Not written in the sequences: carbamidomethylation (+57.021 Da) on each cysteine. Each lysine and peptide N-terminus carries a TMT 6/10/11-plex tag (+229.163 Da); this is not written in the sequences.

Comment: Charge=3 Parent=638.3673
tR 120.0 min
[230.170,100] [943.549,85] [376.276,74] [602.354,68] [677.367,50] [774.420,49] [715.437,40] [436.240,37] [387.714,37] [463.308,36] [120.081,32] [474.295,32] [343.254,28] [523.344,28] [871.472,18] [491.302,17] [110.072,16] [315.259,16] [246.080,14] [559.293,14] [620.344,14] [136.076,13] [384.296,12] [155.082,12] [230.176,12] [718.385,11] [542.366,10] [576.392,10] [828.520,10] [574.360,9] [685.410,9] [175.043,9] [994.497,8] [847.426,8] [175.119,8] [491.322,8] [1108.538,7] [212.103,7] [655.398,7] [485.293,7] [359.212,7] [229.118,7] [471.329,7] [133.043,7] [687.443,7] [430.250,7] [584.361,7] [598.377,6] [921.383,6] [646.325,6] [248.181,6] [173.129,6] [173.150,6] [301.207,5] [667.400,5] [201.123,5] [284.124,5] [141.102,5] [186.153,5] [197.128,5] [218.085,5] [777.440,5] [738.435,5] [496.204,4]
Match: IMQLLDVPPGEDK (confidence 0.99)
Precursor error: +2.9 ppm; Matched intensity: 65%; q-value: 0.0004; Measured neutral mass: 1912.080 Da
Marked peaks:
[230.170,100](tag ion) [943.549,85](b6) [376.276,74](y1) [602.354,68](b3) [677.367,50](y4) [774.420,49](y5) [715.437,40](b4) [436.240,37](y6++) [387.714,37](y5++) [463.308,36](unknown) [120.081,32](unknown) [474.295,32](b2) [343.254,28](b1) [523.344,28](unknown) [871.472,18](y6) [491.302,17](y2) [110.072,16](unknown) [315.259,16](a1) [246.080,14](unknown) [559.293,14](unknown) [620.344,14](y3) [136.076,13](unknown) [384.296,12](unknown) [155.082,12](internal-PG) [230.176,12](unknown) [718.385,11](unknown) [542.366,10](unknown) [576.392,10](unknown) [828.520,10](b5) [574.360,9](a3) [685.410,9](unknown) [175.043,9](unknown) [994.497,8](unknown) [847.426,8](unknown) [175.119,8](unknown) [491.322,8](unknown) [1108.538,7](unknown) [212.103,7](unknown) [655.398,7](unknown) [485.293,7](unknown) [359.212,7](unknown) [229.118,7](internal-LD) [471.329,7](unknown) [133.043,7](unknown) [687.443,7](a4) [430.250,7](unknown) [584.361,7](unknown) [598.377,6](unknown) [921.383,6](unknown) [646.325,6](unknown) [248.181,6](unknown) [173.129,6](unknown) [173.150,6](unknown) [301.207,5](unknown) [667.400,5](unknown) [201.123,5](internal-LD-CO) [284.124,5](internal-PGE) [141.102,5](unknown) [186.153,5](unknown) [197.128,5](internal-VP) [218.085,5](unknown) [777.440,5](unknown) [738.435,5](unknown) [496.204,4](internal-PPGED)

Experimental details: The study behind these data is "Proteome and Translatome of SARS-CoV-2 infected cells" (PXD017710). The sample is from Homo sapiens. Protease for the digest: trypsin. Which instrument and fragmentation? Q Exactive HF and HCD.